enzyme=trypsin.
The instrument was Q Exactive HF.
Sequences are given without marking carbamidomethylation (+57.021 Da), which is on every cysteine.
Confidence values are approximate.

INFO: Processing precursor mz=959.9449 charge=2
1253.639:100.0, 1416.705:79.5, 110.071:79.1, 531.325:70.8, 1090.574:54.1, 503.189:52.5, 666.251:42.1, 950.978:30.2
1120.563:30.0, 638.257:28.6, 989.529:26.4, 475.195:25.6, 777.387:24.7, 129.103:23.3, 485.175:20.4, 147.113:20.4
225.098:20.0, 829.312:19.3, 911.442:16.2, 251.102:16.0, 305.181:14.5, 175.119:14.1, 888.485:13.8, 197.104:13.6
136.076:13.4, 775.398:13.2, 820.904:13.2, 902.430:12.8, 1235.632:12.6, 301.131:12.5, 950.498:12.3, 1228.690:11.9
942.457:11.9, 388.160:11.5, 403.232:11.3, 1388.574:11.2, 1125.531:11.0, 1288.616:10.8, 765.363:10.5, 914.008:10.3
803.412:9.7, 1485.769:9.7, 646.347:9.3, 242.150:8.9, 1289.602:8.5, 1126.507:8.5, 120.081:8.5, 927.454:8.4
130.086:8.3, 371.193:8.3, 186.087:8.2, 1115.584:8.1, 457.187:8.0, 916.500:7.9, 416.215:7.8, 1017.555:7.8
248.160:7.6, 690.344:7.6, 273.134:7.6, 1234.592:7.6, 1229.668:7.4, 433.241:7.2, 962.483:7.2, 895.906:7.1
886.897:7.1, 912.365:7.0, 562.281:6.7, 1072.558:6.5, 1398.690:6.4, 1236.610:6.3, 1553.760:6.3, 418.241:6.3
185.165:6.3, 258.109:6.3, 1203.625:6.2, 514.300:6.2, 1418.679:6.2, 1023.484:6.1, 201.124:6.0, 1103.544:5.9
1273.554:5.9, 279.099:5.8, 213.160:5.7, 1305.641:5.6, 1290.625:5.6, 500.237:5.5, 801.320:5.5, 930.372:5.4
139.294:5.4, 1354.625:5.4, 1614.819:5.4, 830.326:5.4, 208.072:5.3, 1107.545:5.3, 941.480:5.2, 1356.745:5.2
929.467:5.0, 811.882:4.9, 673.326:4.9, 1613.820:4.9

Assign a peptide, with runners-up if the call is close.
DYSHYYTTIQ[+0.9840]DLRDK
Conf.: very strong
Alternatives: none

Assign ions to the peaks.
y(1) 147.11
y(3) 418.24
y(4) 531.33
y(5) 646.35
y(6) 775.40
y(7) 888.49
y(8) 989.53
y(9) 1090.57
y(10) 1253.64
y(11) 1416.71
y(12) 1553.76
y(12)^2+ 777.39
y(13)^2+ 820.90
y(14)^2+ 902.43
b(2) 279.10
b(4) 503.19
b(5) 666.25
b(6) 829.31
b(7) 930.37
b(10) 1273.55
b(11) 1388.57
b(14)^2+ 886.90
y(1)-H2O 129.10
y(1)-NH3 130.09
y(4)-NH3 514.30
y(9)-H2O 1072.56
y(10)-H2O 1235.63
y(10)-NH3 1236.61
y(11)-H2O 1398.69
y(13)-H2O^2+ 811.88
b(4)-H2O 485.18
b(7)-H2O 912.37
a(2) 251.10
a(4) 475.20
a(5) 638.26
a(6) 801.32
int. SH-CO 197.10
int. SH 225.10
int. HY-CO 273.13
int. HY 301.13
int. YSH 388.16
immonium H 110.07
immonium Y 136.08

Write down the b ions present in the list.
b2, b4, b5, b6, b7, b10, b11 and b14.